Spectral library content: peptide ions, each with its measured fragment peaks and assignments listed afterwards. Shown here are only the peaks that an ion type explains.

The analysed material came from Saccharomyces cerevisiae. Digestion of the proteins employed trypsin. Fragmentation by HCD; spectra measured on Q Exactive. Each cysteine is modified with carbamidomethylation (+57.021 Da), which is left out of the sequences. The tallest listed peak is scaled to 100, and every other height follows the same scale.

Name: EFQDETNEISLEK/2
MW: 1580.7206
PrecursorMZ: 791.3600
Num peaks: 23
120.081 35 imm F
129.102 18 y1-H2O
130.087 16 y1-NH3
147.112 61 y1
173.128 12 int. IS-CO
201.123 17 int. IS
216.098 9 int. TN
244.092 14 int. QD
249.121 87 a2
258.143 44 y2-H2O
259.105 46 b2-H2O
276.155 14 y2
345.140 11 int. ETN
387.163 62 b3-H2O
389.238 34 y3
476.274 100 y4
502.190 15 b4-H2O
589.356 33 y5
832.442 50 y7
933.477 60 y8
1062.545 48 y9
1177.560 52 y10
1288.604 14 y11-NH3
Estimated confidence: 90%

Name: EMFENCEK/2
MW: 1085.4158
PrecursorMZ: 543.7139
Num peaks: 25
84.045 9 imm E-H2O
84.081 15 imm K-NH3
87.056 3 imm N
102.055 11 a1
104.053 7 imm M
120.081 100 imm F
129.102 19 y1-H2O
130.086 8 y1-NH3
133.043 6 imm C(cam)
147.112 15 y1
233.095 24 a2
243.079 5 b2-H2O
249.122 9 int. FE-CO
258.144 4 y2-H2O
261.089 6 b2
275.080 5 int. NC
276.155 5 y2
277.118 10 int. FE
404.123 3 int. ENC
436.184 12 y3
533.202 7 y4-NH3
550.227 24 y4
661.260 11 y5-H2O
679.268 25 y5
826.338 26 y6
Estimated confidence: 99%

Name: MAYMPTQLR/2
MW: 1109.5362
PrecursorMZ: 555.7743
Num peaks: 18
84.045 9 imm Q-NH3
86.096 53 imm L/I
101.071 8 imm Q
104.053 28 imm M
136.076 73 imm Y
175.089 35 a2
175.117 15 y1
203.085 42 b2
235.105 5 int. AY
307.682 14 y5^2
327.166 5 int. PTQ
366.148 34 b3
517.307 6 y4
597.335 8 y5-NH3
614.363 100 y5
745.399 26 y6
908.455 23 y7
979.510 9 y8
Estimated confidence: 99%

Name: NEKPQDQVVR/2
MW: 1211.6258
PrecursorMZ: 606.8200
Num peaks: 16
84.081 22 imm K-NH3
87.055 3 a1
102.055 5 imm E
175.118 11 y1
216.099 23 a2
226.080 9 b2-H2O
244.092 15 b2
355.158 4 b3-NH3
421.226 4 y7^2
485.272 16 y8^2
501.315 15 y4
598.305 3 precursor-NH3^2
616.333 3 y5
744.397 3 y6
841.449 100 y7
969.522 8 y8
Estimated confidence: 99%